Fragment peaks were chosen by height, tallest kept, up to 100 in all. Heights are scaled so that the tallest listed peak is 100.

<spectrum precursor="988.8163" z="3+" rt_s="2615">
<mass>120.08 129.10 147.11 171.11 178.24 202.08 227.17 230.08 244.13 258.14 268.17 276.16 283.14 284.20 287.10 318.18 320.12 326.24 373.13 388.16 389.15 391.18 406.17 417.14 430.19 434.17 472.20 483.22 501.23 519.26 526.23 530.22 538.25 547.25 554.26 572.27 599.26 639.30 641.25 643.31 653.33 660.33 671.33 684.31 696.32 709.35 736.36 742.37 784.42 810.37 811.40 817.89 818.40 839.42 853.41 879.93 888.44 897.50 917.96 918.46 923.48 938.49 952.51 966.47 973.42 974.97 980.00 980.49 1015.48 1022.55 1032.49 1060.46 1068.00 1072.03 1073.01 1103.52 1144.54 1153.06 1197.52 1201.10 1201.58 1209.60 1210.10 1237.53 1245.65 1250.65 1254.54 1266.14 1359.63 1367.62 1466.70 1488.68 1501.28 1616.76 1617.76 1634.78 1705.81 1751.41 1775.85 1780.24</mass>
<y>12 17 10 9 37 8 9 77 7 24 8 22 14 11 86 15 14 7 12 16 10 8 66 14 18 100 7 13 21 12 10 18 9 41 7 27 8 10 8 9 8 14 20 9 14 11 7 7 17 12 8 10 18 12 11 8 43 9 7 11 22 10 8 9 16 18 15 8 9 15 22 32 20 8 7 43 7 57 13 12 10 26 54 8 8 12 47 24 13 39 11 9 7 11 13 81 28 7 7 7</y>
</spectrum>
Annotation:
434.17,b4
287.10,b3
1634.78,y15
230.08,b2
406.17,a4
1153.06,y22^2
1210.10,y23^2 isotope
1254.54,y11
1103.52,y21^2
547.25,b5
1367.62,y12
1060.46,y9
1705.81,y16
1209.60,y23^2
1266.14,y24^2
258.14,y2-H2O
1032.49,y19^2
276.16,y2
1068.00,y20^2
430.19,internal ADDK
530.22,b5-NH3
974.97,y18^2
818.40,y15^2 isotope
129.10,y1-H2O
973.42,y8
388.16,internal HSY
318.18,internal GFI
660.33,b6
696.32,y6
417.14,b4-NH3
320.12,internal DGF
1617.76,y15-NH3
1197.52,y10
810.37,y7
120.08,Imm-F
1201.10,y23-NH3^2
519.26,a5
373.13,internal AADD
853.41,y16^2
284.20,internal IVA
1616.76,y15-H2O
1466.70,y13
639.30,y5
147.11,y1
817.89,y15^2
684.31,y12^2
538.25,y4
227.17,internal II
171.11,internal VA
643.31,b6-NH3
966.47,y18-NH3^2
268.17,internal PAV
391.18,y3
599.26,y10^2
202.08,a2
326.24,internal IIV
742.37,b7-NH3
1144.54,y22-NH3^2
244.13,internal DK
Top hit: NDGFIIVAADDKAPAVLGHSYNGTFDEK
Est. probability: 0.99
Calculated monoisotopic mass: 2963.4301 Da; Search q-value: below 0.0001; Observed mass: 2963.427 Da; Residues the ladder does not order: N1-D2, D11-K12, P14-A15

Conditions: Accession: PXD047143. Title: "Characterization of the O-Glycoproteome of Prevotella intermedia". This one is from Prevotella intermedia ATCC 25611 = DSM 20706. Conditions of this sample: strain: ATCC 25611. The peptides result from digestion with trypsin. Instrument for these spectra: Orbitrap Fusion Lumos.